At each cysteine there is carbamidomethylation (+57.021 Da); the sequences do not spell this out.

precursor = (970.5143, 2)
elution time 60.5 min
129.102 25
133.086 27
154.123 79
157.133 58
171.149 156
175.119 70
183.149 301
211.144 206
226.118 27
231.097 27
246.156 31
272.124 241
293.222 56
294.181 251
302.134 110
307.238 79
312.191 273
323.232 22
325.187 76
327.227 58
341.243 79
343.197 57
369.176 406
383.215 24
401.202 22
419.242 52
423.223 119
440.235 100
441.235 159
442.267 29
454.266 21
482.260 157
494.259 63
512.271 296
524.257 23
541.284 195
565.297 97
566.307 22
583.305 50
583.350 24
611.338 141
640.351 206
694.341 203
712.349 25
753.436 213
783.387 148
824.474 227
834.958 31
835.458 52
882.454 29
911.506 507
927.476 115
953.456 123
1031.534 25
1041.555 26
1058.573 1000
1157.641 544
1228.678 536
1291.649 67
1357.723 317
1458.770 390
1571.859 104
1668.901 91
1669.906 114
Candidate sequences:
#1 (carb)-DLPITEAVFSALVTGHAR 0.90
Elemental formula: C86H138N24O27
Calculated mass: 1939.0163 Da
Bonds covered: 16 of 17
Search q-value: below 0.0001
From protein: Leucine-rich PPR motif-containing protein, mitochondrial (Lrpprc, Q6PB66)
Protein's organism: Mus musculus
Observed mass: 1939.014 Da
Residues whose order the peaks leave open: D1-L2
Peaks accounted for:
- y1, 175.119
- LP-CO internal, 183.149
- LP internal, 211.144
- TE internal, 231.097
- y2, 246.156
- b2, 272.124
- PIT-H2O internal, 294.181
- TEA internal, 302.134
- PIT internal, 312.191
- b3, 369.176
- y3, 383.215
- TEAV internal, 401.202
- y4, 440.235
- PITE internal, 441.235
- a4, 454.266
- b4, 482.260
- PITEA internal, 512.271
- y5-NH3, 524.257
- y5, 541.284
- b5-H2O, 565.297
- b5, 583.305
- PITEAV internal, 611.338
- y6, 640.351
- b6-H2O, 694.341
- b6, 712.349
- y7, 753.436
- b7, 783.387
- y8, 824.474
- y16^2, 834.958
- y16^2 iso1, 835.458
- b8, 882.454
- y9, 911.506
- y10-NH3, 1041.555
- y10, 1058.573
- y11, 1157.641
- y12, 1228.678
- y13, 1357.723
- y14, 1458.770
- y15, 1571.859
- y16, 1668.901
- y16 iso1, 1669.906

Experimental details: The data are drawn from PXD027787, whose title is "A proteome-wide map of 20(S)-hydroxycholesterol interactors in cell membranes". The sample comes from Mus musculus. Conditions of this sample: strain: NIH3T3; material: cell lysate; extract: biotinylated 20(S)-hydroxycholesterol probe pulldown. Digestion: trypsin. Precursor fragmentation: HCD.